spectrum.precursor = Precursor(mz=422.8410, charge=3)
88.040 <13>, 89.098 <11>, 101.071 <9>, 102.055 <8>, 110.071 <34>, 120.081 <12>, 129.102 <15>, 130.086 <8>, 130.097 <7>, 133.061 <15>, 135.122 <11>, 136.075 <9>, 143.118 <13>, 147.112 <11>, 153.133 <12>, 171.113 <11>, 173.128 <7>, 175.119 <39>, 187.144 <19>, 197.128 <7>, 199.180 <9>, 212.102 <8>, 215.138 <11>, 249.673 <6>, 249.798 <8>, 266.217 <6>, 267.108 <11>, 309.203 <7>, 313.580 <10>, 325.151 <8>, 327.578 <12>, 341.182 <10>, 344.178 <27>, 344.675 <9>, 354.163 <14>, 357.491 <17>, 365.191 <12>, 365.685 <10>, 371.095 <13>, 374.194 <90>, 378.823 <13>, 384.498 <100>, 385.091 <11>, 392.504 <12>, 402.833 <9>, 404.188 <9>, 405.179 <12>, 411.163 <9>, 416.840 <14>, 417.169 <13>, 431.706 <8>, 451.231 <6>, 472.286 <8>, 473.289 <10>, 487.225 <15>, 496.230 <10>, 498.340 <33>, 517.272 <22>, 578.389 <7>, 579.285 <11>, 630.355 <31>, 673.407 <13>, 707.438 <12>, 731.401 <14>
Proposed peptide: DC[Carbamidomethyl]EDPNPLIR with a calcium ion in place of two protons (+37.947 Da); the site is not settled
How sure: toss-up, 40%
Alternatives: another sequence or form [toss-up, 60%]
Precursor neutral mass: 1265.501 Da
Identified fragments:
88.040 a(1)
102.055 imm. E
175.119 y(1)
249.673 y(4)++
384.498 y(9)+++
416.840 p-H2O+++
417.169 p-NH3+++
431.706 y(7)++
487.225 y(8)-H2O++
496.230 y(8)++
498.340 y(4)

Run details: The sample was prepared from Mus musculus. Sample conditions: medium: heavy lysine (13C6-lysine) diet. Peptides were generated by digestion with trypsin. The fragmentation method was HCD, and the measurements were made on Q Exactive.